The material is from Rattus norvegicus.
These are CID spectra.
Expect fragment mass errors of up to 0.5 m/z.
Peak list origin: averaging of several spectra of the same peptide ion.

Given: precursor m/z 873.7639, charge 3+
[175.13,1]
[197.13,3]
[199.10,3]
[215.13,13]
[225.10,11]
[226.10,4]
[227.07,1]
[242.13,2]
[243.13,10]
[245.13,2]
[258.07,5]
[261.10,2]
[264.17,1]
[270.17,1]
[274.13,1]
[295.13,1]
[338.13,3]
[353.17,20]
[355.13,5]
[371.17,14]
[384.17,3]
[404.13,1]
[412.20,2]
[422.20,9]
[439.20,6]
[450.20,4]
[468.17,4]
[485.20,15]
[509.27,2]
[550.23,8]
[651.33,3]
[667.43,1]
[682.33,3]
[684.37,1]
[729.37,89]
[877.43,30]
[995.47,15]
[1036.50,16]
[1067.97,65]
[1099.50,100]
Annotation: y1 at 175.13, a2 at 215.13, b2-H2O at 225.10, b2 at 243.13, y2 at 338.13, b3-H2O at 353.17, b3 at 371.17, y6(2+) at 422.20, y3 or b4 at 485.20, y8(2+) at 550.23, a6 at 682.33, y5 at 729.37, b8 at 995.47, y18(2+) or b19(2+) at 1067.97, y8 at 1099.50
Matches:
- EIQNPQERPGLGSNPC[+57.0215]IPFFYR	highly likely, 90%
Modifications: carbamidomethylation on C16 | Formula: C117H175N33O34S | Monoisotopic mass: 2618.2700 Da | Share of listed intensity explained: 78% | Backbone bonds with an ion: 8 of 21 | Protein's organism: Rattus norvegicus | Order not shown by the fragments: E1-I2, N4-R8, P9-N14, P15-C16, P18-F20